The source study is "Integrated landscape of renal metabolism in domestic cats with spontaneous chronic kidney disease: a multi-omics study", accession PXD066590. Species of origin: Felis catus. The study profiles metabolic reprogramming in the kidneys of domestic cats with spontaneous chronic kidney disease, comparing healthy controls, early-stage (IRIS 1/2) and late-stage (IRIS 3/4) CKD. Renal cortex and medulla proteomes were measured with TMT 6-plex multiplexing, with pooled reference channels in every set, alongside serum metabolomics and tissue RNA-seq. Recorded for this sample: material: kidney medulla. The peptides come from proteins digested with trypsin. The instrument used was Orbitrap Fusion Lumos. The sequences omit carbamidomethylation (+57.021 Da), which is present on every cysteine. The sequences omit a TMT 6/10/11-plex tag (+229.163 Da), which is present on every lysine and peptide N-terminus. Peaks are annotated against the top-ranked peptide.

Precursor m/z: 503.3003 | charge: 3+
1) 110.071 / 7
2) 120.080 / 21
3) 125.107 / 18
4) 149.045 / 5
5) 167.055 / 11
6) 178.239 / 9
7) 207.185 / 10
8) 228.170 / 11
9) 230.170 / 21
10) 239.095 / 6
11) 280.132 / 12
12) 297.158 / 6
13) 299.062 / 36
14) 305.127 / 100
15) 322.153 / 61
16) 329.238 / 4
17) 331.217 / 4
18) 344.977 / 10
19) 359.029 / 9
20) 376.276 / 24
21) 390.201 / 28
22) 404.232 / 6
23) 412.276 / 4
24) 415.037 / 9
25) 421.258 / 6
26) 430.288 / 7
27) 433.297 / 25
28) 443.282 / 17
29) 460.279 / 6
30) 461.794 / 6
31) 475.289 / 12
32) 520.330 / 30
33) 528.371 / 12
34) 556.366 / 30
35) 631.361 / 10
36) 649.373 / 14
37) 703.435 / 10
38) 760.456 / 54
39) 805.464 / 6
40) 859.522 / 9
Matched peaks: 120.080 [F immonium], 230.170 [intact tag], 329.238 [b1], 376.276 [y1], 433.297 [y2], 443.282 [b2], 520.330 [y3], 528.371 [a3], 556.366 [b3], 631.361 [y4-H2O], 649.373 [y4], 703.435 [b4], 760.456 [b5], 805.464 [y6], 859.522 [b6]
Shortlist:
- VNIFGVESGK | 0.99
PTMs: only the fixed ones
Precursor mass error: -1.4 ppm
Matched intensity: 42%
Bonds covered: 9 of 9
Source protein: Superkiller complex protein 8 (WDR61, A0ABI7Z344)
Protein positions: 214-223
Stretches of unproven order: none